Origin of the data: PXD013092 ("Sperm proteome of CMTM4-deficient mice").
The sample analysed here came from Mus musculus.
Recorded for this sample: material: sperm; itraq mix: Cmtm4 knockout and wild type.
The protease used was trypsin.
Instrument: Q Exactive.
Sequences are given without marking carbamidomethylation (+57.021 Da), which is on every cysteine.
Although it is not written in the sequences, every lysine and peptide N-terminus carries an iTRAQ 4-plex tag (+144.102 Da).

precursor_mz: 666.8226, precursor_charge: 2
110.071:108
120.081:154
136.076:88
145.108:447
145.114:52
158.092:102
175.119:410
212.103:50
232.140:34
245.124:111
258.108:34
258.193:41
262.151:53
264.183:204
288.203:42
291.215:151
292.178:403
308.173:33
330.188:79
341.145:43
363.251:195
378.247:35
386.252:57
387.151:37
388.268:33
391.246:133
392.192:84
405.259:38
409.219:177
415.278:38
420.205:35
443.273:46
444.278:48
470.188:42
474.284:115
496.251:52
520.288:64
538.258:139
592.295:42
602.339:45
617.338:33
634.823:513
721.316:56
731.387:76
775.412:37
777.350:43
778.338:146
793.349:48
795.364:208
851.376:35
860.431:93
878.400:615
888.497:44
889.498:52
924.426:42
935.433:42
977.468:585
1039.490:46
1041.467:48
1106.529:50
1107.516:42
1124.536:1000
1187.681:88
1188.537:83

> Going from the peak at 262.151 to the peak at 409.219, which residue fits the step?
A gap of 147.068 fits phenylalanine (F), residue mass 147.068.

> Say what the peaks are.
y1 +R 175.119
y2 +S 262.151
y3 +F 409.219
y4 +E 538.258
y6 +QE 795.364
y8 +VM[Oxidation] 1041.467
b1 +F 292.178
b2 +V 391.246
b6 924.426
y1-NH3 158.092
y2-NH3 245.124
y3-NH3 392.192
y6-H2O 777.350
y6-NH3 778.338
y7-CH4SO 878.400
y8-CH4SO 977.468
b3-CH4SO 474.284
b4-CH4SO 602.339
b5-CH4SO 731.387
b6-CH4SO 860.431
a1 264.183
a2 363.251
precursor-CH4SO++ 634.823
internal QEE 387.151
imm(F) 120.081
tag ion 145.108

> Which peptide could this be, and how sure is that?
1) FVM[Oxidation]QEEFSR | near certain

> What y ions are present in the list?
y1, y2, y3, y4, y6 and y8.

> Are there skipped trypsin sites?
Count: 0.

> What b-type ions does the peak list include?
b1, b2 and b6.

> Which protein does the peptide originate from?
Protein disulfide-isomerase A3 (Pdia3, P27773), residues 336 to 344.